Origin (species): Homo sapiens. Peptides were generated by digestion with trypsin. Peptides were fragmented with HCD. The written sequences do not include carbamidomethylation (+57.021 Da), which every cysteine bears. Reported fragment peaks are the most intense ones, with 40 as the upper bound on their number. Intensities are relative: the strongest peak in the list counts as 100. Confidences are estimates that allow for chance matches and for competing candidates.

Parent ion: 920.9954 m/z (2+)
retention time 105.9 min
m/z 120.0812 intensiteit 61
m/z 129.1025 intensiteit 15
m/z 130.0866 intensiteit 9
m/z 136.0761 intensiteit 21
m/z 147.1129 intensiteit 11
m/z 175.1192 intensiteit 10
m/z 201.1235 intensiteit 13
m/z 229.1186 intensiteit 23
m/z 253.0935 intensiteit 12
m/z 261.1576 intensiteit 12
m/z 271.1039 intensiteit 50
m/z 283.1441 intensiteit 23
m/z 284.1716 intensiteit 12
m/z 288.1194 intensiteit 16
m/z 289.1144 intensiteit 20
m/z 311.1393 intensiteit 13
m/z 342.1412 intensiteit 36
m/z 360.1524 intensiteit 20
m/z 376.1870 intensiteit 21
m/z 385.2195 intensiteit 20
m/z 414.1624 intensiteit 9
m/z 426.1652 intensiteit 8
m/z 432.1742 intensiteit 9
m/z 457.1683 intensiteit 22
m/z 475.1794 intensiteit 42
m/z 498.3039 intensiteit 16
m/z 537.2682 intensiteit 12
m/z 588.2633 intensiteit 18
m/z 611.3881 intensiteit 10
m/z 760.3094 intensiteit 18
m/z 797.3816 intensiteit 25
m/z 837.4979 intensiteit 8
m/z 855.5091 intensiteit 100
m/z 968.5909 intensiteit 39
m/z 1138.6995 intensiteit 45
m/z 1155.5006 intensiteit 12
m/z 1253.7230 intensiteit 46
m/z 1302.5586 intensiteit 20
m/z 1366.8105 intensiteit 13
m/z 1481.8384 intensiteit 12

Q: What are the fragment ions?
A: 147.11: y1 +K, 284.17: y2 +H, 385.22: y3 +T, 498.30: y4 +L, 611.39: y5 +L, 855.51: y7 +PF, 968.59: y8 +L, 1138.70: y10 +GL, 1253.72: y11 +D, 1366.81: y12 +L, 1481.84: y13 +D, 289.11: b3 +[+43.0058]-GST, 360.15: b4 +A, 475.18: b5 +D, 588.26: b6 +L, 760.31: b8 +DG, 129.10: y1-H2O, 130.09: y1-NH3, 837.50: y7-H2O, 271.10: b3-H2O, 342.14: b4-H2O, 457.17: b5-H2O, 201.12: internal DL-CO, 229.12: internal DL, 261.16: internal FL, 288.12: internal TAD, 120.08: Imm-F

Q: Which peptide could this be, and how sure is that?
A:
- [+43.0058]-GSTADLDGLLPFLLTHK - 99%

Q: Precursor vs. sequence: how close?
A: Calculation gives m/z 920.9938, hence an error of +1.7 ppm.

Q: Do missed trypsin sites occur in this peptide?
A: Missed cleavages: none.

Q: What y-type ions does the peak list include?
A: y1, y2, y3, y4, y5, y7, y8, y10, y11, y12 and y13.